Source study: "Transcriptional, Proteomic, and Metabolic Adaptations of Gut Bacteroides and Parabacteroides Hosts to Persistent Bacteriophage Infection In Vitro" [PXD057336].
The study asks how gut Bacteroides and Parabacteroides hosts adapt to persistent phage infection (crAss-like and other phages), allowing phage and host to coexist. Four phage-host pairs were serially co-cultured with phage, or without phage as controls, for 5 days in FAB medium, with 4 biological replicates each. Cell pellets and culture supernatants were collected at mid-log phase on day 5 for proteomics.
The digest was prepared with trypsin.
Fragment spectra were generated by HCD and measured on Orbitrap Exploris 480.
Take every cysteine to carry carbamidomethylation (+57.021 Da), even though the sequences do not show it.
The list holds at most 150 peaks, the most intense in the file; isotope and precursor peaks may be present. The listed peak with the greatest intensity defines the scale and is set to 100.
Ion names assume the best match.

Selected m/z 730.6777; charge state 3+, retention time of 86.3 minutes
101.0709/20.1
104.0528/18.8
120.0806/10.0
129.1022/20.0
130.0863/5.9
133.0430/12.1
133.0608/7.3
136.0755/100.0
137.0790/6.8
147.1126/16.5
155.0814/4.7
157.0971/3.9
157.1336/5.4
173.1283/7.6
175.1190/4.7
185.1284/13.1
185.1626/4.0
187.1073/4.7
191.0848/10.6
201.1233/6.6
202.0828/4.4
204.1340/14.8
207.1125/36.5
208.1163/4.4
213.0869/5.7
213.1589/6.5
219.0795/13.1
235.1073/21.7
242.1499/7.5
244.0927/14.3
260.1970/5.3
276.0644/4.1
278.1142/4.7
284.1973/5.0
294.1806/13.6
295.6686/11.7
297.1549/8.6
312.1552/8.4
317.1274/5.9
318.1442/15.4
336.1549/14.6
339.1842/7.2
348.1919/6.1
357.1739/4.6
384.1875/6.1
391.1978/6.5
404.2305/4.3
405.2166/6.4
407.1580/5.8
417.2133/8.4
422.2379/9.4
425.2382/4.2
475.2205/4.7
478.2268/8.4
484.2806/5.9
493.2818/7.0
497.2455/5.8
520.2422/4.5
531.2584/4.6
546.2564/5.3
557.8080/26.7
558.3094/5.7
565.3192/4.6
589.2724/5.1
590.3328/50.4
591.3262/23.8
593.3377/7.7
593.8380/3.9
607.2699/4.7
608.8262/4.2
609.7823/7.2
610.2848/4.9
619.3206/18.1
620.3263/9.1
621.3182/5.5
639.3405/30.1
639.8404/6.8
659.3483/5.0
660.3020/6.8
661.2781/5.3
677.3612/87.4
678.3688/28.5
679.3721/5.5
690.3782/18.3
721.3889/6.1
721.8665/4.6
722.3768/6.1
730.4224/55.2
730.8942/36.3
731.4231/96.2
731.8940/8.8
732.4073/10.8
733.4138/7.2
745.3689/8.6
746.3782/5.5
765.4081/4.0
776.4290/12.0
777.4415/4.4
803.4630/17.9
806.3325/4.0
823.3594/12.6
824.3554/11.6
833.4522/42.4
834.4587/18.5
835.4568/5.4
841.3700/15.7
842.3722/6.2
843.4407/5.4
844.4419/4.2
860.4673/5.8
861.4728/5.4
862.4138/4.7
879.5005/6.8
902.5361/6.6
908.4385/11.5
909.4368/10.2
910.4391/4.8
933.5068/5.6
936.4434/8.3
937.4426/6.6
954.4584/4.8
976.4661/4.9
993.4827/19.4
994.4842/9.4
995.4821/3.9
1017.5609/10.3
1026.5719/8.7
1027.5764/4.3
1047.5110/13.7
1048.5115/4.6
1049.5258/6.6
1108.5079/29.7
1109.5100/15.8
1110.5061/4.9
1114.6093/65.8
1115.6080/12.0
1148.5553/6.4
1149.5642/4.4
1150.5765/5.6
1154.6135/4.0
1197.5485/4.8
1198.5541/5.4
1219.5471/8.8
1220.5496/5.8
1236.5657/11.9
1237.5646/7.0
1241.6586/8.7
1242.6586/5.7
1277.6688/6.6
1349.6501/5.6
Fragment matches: 147.11 y1+ | 294.18 y2+ | 422.24 y3+ | 493.28 y4+ | 590.33 y5+ | 295.67 y5++ | 677.36 y6+ | 339.18 y6++ | 776.43 y7+ | 833.45 y8+ | 993.48 y9+ | 497.25 y9++ | 1108.51 y10+ | 1236.57 y11+ | 1349.65 y12+ | 235.11 b2+ | 336.15 b3+ | 841.37 b7+ | 954.46 b8+ | 1197.55 b10+ | 129.10 y1-H2O+ | 130.09 y1-NH3+ | 404.23 y3-H2O+ | 405.22 y3-NH3+ | 659.35 y6-H2O+ | 1219.55 y11-NH3+ | 609.78 y11-H2O++ | 318.14 b3-H2O+ | 417.21 b4-H2O+ | 546.26 b5-H2O+ | 660.30 b6-H2O+ | 661.28 b6-NH3+ | 823.36 b7-H2O+ | 936.44 b8-H2O+ | 207.11 a2+ | 157.10 int(GV) | 173.13 int(TV-CO) | 187.11 int(VS) | 201.12 int(TV) | 242.15 int(LQ) | 244.09 int(EN) | 276.06 int(DC) | 278.11 int(NY) | 297.15 int(PAQ) | 317.13 int(CGV) | 357.17 int(LQD) | 384.19 int(SPAQ) | 391.20 int(NYL) | 407.16 int(ENY) | 520.24 int(ENYL) | 101.07 Imm-Q | 120.08 Imm-F | 133.04 Imm-C(cam) | 136.08 Imm-Y | 137.08 Imm-Y 13C | 208.12 a2+ 13C | 610.28 y11-H2O++ 13C | 678.37 y6+ 13C | 679.37 y6+ 13C2 | 824.36 b7-H2O+ 13C | 834.46 y8+ 13C | 835.46 y8+ 13C2 | 842.37 b7+ 13C | 937.44 b8-H2O+ 13C | 994.48 y9+ 13C | 995.48 y9+ 13C2 | 1109.51 y10+ 13C | 1110.51 y10+ 13C2 | 1198.55 b10+ 13C | 1220.55 y11-NH3+ 13C | 1237.56 y11+ 13C
Possible peptides:
1. AYTVENYLQDCGVSPAQFK [99%]
Mods: only the fixed ones; Explained intensity: 52%; Precursor neutral mass: 2189.011 Da; Order taken from the database: A1-Y2, V4-Y7
Probable co-eluting peptide: LAYPDVIVLSSER, charge 2, m/z 731.40; its peaks: 175.12 y1+ | 185.13 b2+ | 348.19 b3+ | 478.23 y4+ | 690.38 y6+ | 803.46 y7+ | 902.54 y8+ | 1017.56 y9+ | 1114.61 y10+ | 1277.67 y11+